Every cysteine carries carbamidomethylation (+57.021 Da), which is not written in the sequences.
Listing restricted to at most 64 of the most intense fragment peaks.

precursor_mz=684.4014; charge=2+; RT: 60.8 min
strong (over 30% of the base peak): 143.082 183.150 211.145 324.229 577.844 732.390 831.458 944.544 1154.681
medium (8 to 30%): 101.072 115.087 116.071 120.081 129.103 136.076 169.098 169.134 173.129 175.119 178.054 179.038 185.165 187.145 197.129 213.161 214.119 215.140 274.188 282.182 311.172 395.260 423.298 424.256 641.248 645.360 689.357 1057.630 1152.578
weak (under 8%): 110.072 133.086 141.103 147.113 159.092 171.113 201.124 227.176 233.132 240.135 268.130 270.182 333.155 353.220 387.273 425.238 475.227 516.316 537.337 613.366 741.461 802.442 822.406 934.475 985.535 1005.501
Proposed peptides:
#1 AAAPILVSEELVR 99%
Modified residues: none | Bonds covered: 11 of 12 | Measured neutral mass: 1366.788 Da | Residues whose order the peaks leave open: none
Peak labels: y1 = 175.119 | y2 = 274.188 | y3 = 387.273 | y4 = 516.316 | y5 = 645.360 | y6 = 732.390 | y7 = 831.458 | y8 = 944.544 | y9 = 1057.630 | y10 = 1154.681 | y10 2+ = 577.844 | y11 2+ = 613.366 | b2 = 143.082 | b3 = 214.119 | b4 = 311.172 | b5 = 424.256 | b6 = 537.337 | a2 = 115.087 | int. AP-CO = 141.103 | int. AP = 169.098 | int. PI-CO = 183.150 | int. LV-CO = 185.165 | int. PI = 211.145 | int. LV = 213.161 | int. IL = 227.176 | int. AAP = 240.135 | int. API = 282.182 | int. PIL = 324.229 | int. AAPI = 353.220 | int. PILV = 423.298

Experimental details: Proteins were subjected to digestion with trypsin. Data were collected with HCD fragmentation on Q Exactive.